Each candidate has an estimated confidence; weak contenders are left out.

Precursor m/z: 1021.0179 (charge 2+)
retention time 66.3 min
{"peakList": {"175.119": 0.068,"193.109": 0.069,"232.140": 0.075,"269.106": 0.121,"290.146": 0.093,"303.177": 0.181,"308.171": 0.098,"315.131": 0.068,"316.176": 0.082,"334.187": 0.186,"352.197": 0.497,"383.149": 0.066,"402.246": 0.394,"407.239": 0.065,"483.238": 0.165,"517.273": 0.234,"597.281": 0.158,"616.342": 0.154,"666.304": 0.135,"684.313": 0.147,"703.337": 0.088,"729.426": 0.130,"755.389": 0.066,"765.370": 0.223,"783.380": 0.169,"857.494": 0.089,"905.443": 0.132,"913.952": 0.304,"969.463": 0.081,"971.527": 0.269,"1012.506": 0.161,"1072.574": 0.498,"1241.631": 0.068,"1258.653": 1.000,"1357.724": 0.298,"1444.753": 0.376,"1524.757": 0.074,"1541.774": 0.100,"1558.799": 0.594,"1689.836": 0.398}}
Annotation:
175.119 y1
232.140 y2
269.106 internal-HM
303.177 y3
334.187 b3-H2O
352.197 b3
383.149 internal-HMN
402.246 y4
483.238 b4
517.273 y5
597.281 b5
616.342 y6
666.304 b6-H2O
684.313 b6
729.426 y7
755.389 a7
765.370 b7-H2O
783.380 b7
905.443 b16^2
913.952 y16^2
969.463 b8
971.527 y9
1012.506 parent-NH3^2
1072.574 y10
1241.631 y11-NH3
1258.653 y11
1357.724 y12
1444.753 y13
1524.757 b13
1541.774 y14-NH3
1558.799 y14
1689.836 y15
Sequences that fit:
1. LTHMNSVWTNQLVDVAGR (confidence 99%)
Modifications: none; Chemical formula: C88H141N27O27S; Theoretical neutral mass: 2040.0211 Da; Error: +0.1 ppm; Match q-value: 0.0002; From protein: TonB-dependent receptor, plug (PBR_0363, D8DY14); Position in protein: 935-952; Taxon: Segatella baroniae; Precursor neutral mass: 2040.021 Da

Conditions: Species of origin: Segatella baroniae B14. Sample conditions: strain: B14; material: cells; medium: M2-B. Digestion was done with trypsin. Data were collected with HCD fragmentation on Q Exactive HF.